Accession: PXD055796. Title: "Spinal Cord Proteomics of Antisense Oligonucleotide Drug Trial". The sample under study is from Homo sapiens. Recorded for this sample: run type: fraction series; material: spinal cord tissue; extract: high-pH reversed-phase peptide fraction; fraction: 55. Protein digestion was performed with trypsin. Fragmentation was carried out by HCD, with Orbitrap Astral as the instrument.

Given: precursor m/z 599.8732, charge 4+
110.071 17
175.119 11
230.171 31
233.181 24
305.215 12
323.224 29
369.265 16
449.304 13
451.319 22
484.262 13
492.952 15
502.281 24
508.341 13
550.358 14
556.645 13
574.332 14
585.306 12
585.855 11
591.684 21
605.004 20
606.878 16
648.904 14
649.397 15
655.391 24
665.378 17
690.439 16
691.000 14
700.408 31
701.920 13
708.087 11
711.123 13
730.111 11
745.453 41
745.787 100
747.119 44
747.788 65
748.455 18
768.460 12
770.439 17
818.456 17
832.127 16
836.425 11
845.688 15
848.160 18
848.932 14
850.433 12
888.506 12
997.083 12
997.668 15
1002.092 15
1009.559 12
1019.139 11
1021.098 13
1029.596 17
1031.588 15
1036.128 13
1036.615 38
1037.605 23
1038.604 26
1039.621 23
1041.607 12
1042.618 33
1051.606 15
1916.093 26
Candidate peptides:
- [TMTpro]-K[TMTpro]FIWNSEK[TMTpro]K[TMTpro], probability 0.90
Modified residues: a TMTpro tag on the N-terminus, a TMTpro tag on K1, a TMTpro tag on K8 and a TMTpro tag on K9
Elemental formula: C88[13C]28H186N18[15N]8O26
Calculated monoisotopic mass: 2395.4734 Da
Error: -4.0 ppm
Share of listed intensity explained: 11%
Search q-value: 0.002
Protein match: Sodium/potassium-transporting ATPase subunit beta-1 (ATP1B1, P05026)
Residues: 14-22
Measured neutral mass: 2395.464 Da
Stretches of unproven order: F2-I3, W4-N5, S6-K8
Labelled peaks: 451.319 = y1 +K[TMTpro] | 550.358 = y4^2 +SEK[TMTpro] | 700.408 = y6^2 +WN | 369.265 = b1^2 +[TMTpro]-K[TMTpro] | 997.668 = b3 +FI | 649.397 = b5^2 +WN | 748.455 = y7-NH3^2 | 305.215 = intact tag